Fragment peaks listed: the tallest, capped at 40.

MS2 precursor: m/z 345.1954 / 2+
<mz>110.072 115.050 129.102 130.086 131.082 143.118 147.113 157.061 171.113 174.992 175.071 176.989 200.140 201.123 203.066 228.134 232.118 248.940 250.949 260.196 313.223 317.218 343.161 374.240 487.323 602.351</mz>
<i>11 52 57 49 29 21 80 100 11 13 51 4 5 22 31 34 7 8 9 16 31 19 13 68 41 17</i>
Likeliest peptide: SDLGGIK
Probability: 0.99
Not ruled out: none
Elemental formula: C29H52N8O11; Precursor error: +1.0 ppm; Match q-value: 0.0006; Protein: Cathepsin D (Ctsd, P24268); Position in protein: 162-168; Protein's organism: Rattus norvegicus; Observed mass: 688.376 Da; Order not fixed by the main ion series: none
Ions assigned: 115.050 is int(GG) | 129.102 is y1-H2O | 130.086 is y1-NH3 | 143.118 is int(LG-CO) | 147.113 is y1 | 171.113 is int(LG) | 175.071 is a2 | 203.066 is b2 | 228.134 is int(LGG) | 260.196 is y2 | 317.218 is y3 | 343.161 is int(DLGG) | 374.240 is y4 | 487.323 is y5 | 602.351 is y6

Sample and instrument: Origin (species): Rattus norvegicus. Protein cleavage by trypsin.